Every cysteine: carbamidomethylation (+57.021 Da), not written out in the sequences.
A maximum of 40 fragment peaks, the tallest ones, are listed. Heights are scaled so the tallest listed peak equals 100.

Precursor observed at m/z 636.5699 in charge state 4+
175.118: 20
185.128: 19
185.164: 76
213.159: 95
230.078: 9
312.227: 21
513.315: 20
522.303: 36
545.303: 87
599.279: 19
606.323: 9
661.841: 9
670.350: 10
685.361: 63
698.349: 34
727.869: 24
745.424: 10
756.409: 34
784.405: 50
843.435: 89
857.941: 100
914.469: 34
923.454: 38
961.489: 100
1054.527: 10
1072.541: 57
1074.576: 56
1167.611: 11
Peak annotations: y1 (175.118), b2 (185.128), internal-ND (230.078), y4 (545.303), b6 (599.279), y10++ (606.323), y11-NH3++ (661.841), y11++ (670.350), b7 (698.349), y12++ (727.869), y6 (745.424), y13++ (784.405), y14++ (857.941), y15-H2O++ (914.469), y15++ (923.454), y8 (961.489), y9 (1074.576)
Ranking:
1) AINDGQVMFIDQHLSETVEQLR, probability 99%
Mods: none
Formula: C109H175N31O37S
Bond coverage: 13 of 21
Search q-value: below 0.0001
From protein: Propionyl-CoA:succinate CoA transferase (scpC, Q88RH5)
Stretches of unproven order: A1-I2, N3-Q6, S15-E16, T17-V18, E19-L21

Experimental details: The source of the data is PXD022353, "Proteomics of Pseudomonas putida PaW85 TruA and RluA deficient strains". Sample: Pseudomonas putida KT2440. Digestion protease: trypsin. The measurements were made on LTQ Orbitrap XL.